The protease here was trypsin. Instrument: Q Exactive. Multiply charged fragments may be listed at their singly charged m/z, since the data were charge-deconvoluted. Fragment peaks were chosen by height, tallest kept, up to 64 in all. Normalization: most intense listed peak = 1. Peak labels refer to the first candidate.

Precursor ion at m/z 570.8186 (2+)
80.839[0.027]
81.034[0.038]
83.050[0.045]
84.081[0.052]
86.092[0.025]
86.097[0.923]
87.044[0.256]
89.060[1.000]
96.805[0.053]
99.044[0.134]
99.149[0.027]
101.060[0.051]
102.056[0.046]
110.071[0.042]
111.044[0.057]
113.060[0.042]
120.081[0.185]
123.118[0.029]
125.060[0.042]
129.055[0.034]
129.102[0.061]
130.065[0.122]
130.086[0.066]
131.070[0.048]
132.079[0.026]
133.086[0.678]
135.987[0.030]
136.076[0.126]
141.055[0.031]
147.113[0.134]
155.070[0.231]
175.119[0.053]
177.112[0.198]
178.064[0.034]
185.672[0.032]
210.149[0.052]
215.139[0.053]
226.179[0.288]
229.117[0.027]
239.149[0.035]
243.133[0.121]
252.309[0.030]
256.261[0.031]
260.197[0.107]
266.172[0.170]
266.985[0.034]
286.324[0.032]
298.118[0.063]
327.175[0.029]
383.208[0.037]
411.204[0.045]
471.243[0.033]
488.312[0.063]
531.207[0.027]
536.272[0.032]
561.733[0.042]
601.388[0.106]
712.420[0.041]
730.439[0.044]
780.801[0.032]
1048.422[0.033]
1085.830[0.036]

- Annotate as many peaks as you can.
    147.113 y1
  260.197 y2
  488.312 y4
  601.388 y5
  730.439 y6
  298.118 b2
  411.204 b3
  129.102 y1-H2O
  130.086 y1-NH3
  712.420 y6-H2O
  383.208 a3
  471.243 internal-LEID
  84.081 imm(K-NH3)
  86.097 imm(L/I)
  102.056 imm(E)

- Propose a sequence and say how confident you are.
  * [-17.0265]-QWLEIDLLK [near certain, 99%]

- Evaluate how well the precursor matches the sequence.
  The m/z should be 570.8186 in theory, so the error is 0.0 ppm.